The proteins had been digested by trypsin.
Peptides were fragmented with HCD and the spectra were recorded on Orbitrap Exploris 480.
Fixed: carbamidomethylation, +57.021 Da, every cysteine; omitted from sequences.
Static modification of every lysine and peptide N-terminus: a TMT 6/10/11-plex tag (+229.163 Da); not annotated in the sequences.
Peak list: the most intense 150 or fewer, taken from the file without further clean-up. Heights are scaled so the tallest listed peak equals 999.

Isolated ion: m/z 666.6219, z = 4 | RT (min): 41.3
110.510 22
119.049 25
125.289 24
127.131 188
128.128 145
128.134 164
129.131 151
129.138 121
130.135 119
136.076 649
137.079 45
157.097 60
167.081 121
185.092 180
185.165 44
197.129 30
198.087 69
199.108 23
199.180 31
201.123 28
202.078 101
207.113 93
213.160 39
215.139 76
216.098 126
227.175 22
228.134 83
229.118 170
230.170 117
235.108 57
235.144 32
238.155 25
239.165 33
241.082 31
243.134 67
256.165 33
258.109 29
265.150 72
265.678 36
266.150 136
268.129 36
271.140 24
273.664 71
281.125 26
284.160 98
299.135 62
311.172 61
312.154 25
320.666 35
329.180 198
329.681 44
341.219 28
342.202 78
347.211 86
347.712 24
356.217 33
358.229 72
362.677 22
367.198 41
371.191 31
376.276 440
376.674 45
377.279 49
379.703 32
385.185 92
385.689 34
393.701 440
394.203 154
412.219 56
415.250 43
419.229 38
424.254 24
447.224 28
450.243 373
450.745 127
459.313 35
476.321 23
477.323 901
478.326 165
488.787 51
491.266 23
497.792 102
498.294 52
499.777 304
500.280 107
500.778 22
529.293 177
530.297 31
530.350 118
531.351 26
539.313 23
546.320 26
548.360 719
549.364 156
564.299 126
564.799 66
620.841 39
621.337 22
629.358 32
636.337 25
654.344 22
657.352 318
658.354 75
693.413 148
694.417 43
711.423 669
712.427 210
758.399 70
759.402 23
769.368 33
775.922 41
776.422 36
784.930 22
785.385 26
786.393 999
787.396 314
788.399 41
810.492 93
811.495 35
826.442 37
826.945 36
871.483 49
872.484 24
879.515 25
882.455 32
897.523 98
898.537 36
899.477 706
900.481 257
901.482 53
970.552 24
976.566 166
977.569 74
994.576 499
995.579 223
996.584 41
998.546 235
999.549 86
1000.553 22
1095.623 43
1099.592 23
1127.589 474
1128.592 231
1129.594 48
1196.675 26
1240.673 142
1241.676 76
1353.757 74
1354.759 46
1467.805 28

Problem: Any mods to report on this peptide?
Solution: Nope.

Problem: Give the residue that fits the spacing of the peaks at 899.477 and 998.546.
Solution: Taking the difference yields 99.069, in agreement with valine (V), residue mass 99.068.

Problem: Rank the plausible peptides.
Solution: QGNQELVEILNTTPSVYATK
Reliability: 99%

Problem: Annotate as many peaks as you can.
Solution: 127.131 -> reporter, 128.128 -> reporter, 128.134 -> reporter, 129.131 -> reporter, 129.138 -> reporter, 130.135 -> reporter, 136.076 -> Y immonium, 137.079 -> Y immonium+i, 157.097 -> PS-28 internal, 167.081 -> PS-18 internal, 185.092 -> PS internal, 185.165 -> LV-28 internal, 198.087 -> NT-18 internal, 199.108 -> TP internal, 199.180 -> IL-28 internal, 201.123 -> VE-28 internal, 207.113 -> YA-28 internal, 213.160 -> LV internal, 215.139 -> EL-28 internal, 216.098 -> NT internal, 227.175 -> IL internal, 228.134 -> LN internal, 229.118 -> VE internal, 230.170 -> whole tag, 235.108 -> YA internal, 239.165 -> y2(2+), 243.134 -> EL internal, 258.109 -> QE internal, 265.678 -> y3-18(2+), 266.150 -> PSV-18 internal, 284.160 -> PSV internal, 311.172 -> LNT-18 internal, 329.180 -> LNT internal, 341.219 -> ILN internal, 342.202 -> ELV internal, 347.211 -> y4-18(2+), 347.712 -> y4-18(2+)+i, 356.217 -> y4(2+), 358.229 -> b1, 371.191 -> QEL internal, 376.276 -> y1, 377.279 -> y1+i, 415.250 -> b2, 447.224 -> PSVY internal, 459.313 -> y2-18, 477.323 -> y2, 478.326 -> y2+i, 488.787 -> y7-18(2+), 497.792 -> y7(2+), 498.294 -> y7(2+)+i, 529.293 -> b3, 530.297 -> b3+i, 530.350 -> y3-18, 531.351 -> y3-18+i, 539.313 -> y8-18(2+), 548.360 -> y3, 549.364 -> y3+i, 629.358 -> a4, 657.352 -> b4, 658.354 -> b4+i, 693.413 -> y4-18, 694.417 -> y4-18+i, 711.423 -> y4, 712.427 -> y4+i, 758.399 -> a5, 759.402 -> a5+i, 769.368 -> b5-17, 786.393 -> b5, 787.396 -> b5+i, 788.399 -> b5+2i, 810.492 -> y5, 811.495 -> y5+i, 871.483 -> a6, 872.484 -> a6+i, 879.515 -> y6-18, 882.455 -> b6-17, 897.523 -> y6, 899.477 -> b6, 900.481 -> b6+i, 901.482 -> b6+2i, 970.552 -> a7, 976.566 -> y7-18, 977.569 -> y7-18+i, 994.576 -> y7, 995.579 -> y7+i, 996.584 -> y7+2i, 998.546 -> b7, 999.549 -> b7+i, 1000.553 -> b7+2i, 1095.623 -> y8, 1099.592 -> a8, 1127.589 -> b8, 1128.592 -> b8+i, 1129.594 -> b8+2i, 1196.675 -> y9, 1240.673 -> b9, 1241.676 -> b9+i, 1353.757 -> b10, 1354.759 -> b10+i, 1467.805 -> b11